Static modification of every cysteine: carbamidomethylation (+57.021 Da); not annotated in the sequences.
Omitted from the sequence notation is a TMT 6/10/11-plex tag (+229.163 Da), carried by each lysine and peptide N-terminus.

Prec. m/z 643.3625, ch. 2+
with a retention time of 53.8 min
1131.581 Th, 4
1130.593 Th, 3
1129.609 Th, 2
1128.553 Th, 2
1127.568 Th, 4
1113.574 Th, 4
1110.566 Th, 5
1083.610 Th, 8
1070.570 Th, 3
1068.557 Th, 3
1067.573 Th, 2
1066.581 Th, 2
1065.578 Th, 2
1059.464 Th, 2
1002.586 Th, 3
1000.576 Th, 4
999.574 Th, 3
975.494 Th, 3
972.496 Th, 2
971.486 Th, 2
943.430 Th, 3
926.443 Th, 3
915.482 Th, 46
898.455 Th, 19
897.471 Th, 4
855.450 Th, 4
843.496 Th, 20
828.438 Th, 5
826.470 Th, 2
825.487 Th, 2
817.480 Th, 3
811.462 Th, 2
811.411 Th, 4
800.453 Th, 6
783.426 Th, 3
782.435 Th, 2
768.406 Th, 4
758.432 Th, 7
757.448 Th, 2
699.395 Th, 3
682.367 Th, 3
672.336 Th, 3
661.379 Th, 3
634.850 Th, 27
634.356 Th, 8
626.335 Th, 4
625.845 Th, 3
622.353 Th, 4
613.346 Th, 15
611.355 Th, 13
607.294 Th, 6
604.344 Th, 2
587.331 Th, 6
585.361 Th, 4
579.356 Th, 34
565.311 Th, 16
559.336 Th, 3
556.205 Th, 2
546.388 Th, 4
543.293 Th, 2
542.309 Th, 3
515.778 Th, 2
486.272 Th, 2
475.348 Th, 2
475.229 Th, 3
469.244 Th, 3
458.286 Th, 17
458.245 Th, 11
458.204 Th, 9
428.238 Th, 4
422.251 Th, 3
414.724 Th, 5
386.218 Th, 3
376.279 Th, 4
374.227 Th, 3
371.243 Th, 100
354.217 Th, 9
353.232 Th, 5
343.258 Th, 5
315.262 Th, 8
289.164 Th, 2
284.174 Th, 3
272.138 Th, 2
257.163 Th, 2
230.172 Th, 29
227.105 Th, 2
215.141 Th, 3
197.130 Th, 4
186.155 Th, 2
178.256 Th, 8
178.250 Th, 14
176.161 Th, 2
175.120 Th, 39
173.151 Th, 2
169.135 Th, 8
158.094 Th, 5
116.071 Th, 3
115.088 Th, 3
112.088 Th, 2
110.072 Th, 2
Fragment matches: 175.120 y1; 371.243 y3; 486.272 y4; 699.395 y6; 828.438 y7; 414.724 y7^2; 343.258 b1; 458.286 b2; 587.331 b3; 800.453 b5; 915.482 b6; 458.245 b6^2; 158.094 y1-NH3; 257.163 y2-NH3; 353.232 y3-H2O; 354.217 y3-NH3; 469.244 y4-NH3; 682.367 y6-NH3; 811.411 y7-NH3; 926.443 y8-NH3; 626.335 b4-H2O; 782.435 b5-H2O; 783.426 b5-NH3; 897.471 b6-H2O; 898.455 b6-NH3; 315.262 a1; 559.336 a3; 634.356 precursor-H2O^2; 634.850 precursor-NH3^2; 169.135 internal PV-CO; 197.130 internal PV; 272.138 internal RD; 458.204 internal DEGR; 112.088 immonium R-NH3; 230.172 whole tag
Top candidate: IDEGRDPVR (0.99)
Precursor error: +9.0 ppm; Matched intensity: 58%; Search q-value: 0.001; Taxon: Desulfitobacterium hafniense; Measured neutral mass: 1284.710 Da; Order not fixed by the main ion series: G4-R5, P7-V8

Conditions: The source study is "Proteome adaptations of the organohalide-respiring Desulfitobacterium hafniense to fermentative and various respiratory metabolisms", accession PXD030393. Sample source (organism): Desulfitobacterium hafniense DCB-2. Conditions of this sample: strain: DCB-2; material: cells; extract: OFF-Gel peptide fraction; fraction: 02. Digestion of the proteins employed trypsin. Instrument = Orbitrap Fusion Lumos; fragmentation = HCD.